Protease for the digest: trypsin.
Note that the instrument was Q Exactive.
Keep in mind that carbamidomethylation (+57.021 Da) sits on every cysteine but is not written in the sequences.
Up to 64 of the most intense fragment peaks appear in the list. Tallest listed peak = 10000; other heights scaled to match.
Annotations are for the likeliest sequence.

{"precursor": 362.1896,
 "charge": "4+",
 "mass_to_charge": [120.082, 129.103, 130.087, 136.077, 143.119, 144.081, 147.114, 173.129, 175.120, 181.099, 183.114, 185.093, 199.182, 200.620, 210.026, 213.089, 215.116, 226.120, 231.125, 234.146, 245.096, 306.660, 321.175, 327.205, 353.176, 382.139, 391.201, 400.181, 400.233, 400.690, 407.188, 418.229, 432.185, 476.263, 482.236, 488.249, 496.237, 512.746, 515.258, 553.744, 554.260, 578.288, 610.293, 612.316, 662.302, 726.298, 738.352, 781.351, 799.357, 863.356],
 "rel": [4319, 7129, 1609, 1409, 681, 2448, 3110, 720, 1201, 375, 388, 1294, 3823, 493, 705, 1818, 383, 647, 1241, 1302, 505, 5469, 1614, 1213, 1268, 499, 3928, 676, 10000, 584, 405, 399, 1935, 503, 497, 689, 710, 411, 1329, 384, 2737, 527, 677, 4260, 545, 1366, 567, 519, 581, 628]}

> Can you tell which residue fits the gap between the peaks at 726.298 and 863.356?
The residue matching the gap of 137.058 is histidine (H), residue mass 137.059.

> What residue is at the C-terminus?
Residue: lysine (K).

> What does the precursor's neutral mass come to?
Result 1444.729 Da; calc: (m/z − 1.00728) × 4.

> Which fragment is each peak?
129.10 [y1-H2O], 199.18 [a2], 147.11 [y1], 432.19 [y7^2+], 130.09 [y1-NH3], 726.30 [y6], 234.15 [y2], 496.24 [y8^2+], 610.29 [y10^2+], 863.36 [y7], 662.30 [y6-CH4SO], 578.29 [y10-CH4SO^2+], 382.14 [internal HED], 482.24 [y4], 407.19 [y10^3+], 418.23 [y4-CH4SO], 553.74 [y9^2+]

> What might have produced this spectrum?
IILDKHEDTM[Oxidation]SK (99%)